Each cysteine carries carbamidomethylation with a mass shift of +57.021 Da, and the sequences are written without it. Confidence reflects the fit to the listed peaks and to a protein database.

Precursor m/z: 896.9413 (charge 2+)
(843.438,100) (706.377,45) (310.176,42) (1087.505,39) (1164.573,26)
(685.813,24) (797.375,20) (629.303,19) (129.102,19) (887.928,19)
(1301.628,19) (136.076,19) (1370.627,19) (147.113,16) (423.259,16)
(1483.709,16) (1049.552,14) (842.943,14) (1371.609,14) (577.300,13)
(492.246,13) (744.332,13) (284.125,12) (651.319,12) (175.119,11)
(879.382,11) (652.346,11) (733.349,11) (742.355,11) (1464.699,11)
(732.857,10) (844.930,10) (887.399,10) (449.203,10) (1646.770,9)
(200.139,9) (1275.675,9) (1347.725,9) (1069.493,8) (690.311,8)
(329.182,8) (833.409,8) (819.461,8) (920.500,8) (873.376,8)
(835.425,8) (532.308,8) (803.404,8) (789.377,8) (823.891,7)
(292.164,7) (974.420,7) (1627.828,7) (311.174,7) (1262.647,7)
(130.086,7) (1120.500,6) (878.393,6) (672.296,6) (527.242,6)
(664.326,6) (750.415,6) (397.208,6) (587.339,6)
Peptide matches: {"AKEYHDETLPADIYK": "very strong, 99%"}
Calculated monoisotopic mass: 1791.8679 Da | Error: +0.1 ppm | Explained intensity: 63% | Backbone bonds with an ion: 11 of 14 | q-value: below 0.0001 | Measured neutral mass: 1791.868 Da
What each peak is: y1-H2O (129.102), y1-NH3 (130.086), imm(Y) (136.076), y1 (147.113), b2 (200.139), int(PAD) (284.125), y2-H2O (292.164), y2 (310.176), b3-H2O (311.174), b3 (329.182), int(LPAD) (397.208), y3 (423.259), b4 (492.246), b5 (629.303), y11 2+ (651.319), b12 2+ (685.813), y6 (706.377), y12 2+ (732.857), b13-H2O 2+ (733.349), b13 2+ (742.355), b6 (744.332), y13 2+ (797.375), y7 (819.461), b14 2+ (823.891), b7 (873.376), p-H2O 2+ (887.928), y8 (920.500), b8 (974.420), y9 (1049.552), b9-H2O (1069.493), b9 (1087.505), y10 (1164.573), y11 (1301.628), b12 (1370.627), y12 (1464.699), b13 (1483.709), b14 (1646.770)

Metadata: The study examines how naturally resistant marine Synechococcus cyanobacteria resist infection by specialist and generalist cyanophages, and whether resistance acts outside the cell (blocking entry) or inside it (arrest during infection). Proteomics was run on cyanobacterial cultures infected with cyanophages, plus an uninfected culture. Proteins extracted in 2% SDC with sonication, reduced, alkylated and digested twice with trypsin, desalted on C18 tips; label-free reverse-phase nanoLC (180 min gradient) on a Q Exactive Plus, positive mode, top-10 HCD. The sample: organism: Synechococcus; treatment: cyanophage infection. The digesting enzyme was trypsin. The fragmentation method was HCD.